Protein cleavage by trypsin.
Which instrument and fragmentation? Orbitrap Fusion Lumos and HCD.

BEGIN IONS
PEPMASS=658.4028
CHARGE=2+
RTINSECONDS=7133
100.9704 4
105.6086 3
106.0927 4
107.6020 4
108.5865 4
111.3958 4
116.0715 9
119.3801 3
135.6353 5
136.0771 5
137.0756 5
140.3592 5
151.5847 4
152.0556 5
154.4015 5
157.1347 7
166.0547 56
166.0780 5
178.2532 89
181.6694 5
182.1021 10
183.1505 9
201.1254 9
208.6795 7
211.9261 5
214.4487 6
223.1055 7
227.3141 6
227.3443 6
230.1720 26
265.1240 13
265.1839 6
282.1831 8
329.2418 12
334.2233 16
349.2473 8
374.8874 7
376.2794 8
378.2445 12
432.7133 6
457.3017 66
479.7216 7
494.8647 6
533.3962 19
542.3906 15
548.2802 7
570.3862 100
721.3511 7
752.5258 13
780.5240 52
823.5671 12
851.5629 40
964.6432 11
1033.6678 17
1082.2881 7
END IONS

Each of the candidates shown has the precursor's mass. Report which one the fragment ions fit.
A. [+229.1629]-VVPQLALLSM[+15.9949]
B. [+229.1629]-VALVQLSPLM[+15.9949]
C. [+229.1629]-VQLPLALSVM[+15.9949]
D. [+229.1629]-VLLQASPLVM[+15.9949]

C = [+229.1629]-VQLPLALSVM[+15.9949].

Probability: 0.99
Fragment matches: {"166.0547": "y1+", "265.1240": "y2+", "329.2418": "b1+", "457.3017": "b2+", "570.3862": "b3+", "780.5240": "b5+", "851.5629": "b6+", "964.6432": "b7+", "201.1254": "y2-CH4SO+", "1033.6678": "b8-H2O+", "542.3906": "a3+", "752.5258": "a5+", "823.5671": "a6+", "282.1831": "internal PLA", "230.1720": "tag ion"}